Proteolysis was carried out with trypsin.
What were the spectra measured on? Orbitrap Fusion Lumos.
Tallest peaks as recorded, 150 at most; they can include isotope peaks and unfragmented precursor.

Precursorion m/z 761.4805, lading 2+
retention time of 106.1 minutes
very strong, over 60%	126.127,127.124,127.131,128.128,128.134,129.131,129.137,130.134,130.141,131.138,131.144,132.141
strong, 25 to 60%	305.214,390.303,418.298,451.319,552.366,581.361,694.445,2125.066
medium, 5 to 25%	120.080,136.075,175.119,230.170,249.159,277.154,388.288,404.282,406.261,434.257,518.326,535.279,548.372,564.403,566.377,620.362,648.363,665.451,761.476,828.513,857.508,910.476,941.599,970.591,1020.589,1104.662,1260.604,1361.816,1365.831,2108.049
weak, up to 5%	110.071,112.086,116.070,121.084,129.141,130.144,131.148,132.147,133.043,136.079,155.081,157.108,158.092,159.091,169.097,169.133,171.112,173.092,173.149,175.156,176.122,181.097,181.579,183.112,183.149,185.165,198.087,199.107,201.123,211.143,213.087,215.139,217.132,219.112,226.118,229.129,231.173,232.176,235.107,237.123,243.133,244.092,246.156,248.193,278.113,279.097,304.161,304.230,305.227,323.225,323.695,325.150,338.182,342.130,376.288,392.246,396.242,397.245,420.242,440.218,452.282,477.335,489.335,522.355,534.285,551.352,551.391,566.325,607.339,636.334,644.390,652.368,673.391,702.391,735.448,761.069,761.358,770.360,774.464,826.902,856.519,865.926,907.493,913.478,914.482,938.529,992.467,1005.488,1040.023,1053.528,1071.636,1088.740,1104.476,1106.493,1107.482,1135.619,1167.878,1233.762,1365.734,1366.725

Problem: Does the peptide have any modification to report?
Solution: Yes, it bears a TMTpro tag on the N-terminus and a TMTpro tag on K7.

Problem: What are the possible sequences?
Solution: (tmtpro)-IYLYLTK(tmtpro) (confident)

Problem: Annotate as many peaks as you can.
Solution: 132.141: tag reporter | 131.138: tag reporter | 129.131: tag reporter | 131.144: tag reporter | 128.128: tag reporter | 130.134: tag reporter | 130.141: tag reporter | 129.137: tag reporter | 128.134: tag reporter | 127.131: tag reporter | 126.127: tag reporter | 127.124: tag reporter | 418.298: b1 | 451.319: y1 | 581.361: b2 | 305.214: intact tag | 552.366: y2 | 694.445: b3 | 390.303: a1 | 828.513: y4 | 665.451: y3 | 857.508: b4 | 761.476: precursor++ | 136.075: immonium Y | 1104.662: y6 | 970.591: b5 | 941.599: y5 | 132.147: tag reporter | 440.218: internal YLY | 131.148: tag reporter | 1071.636: b6 | 129.141: tag reporter | 130.144: tag reporter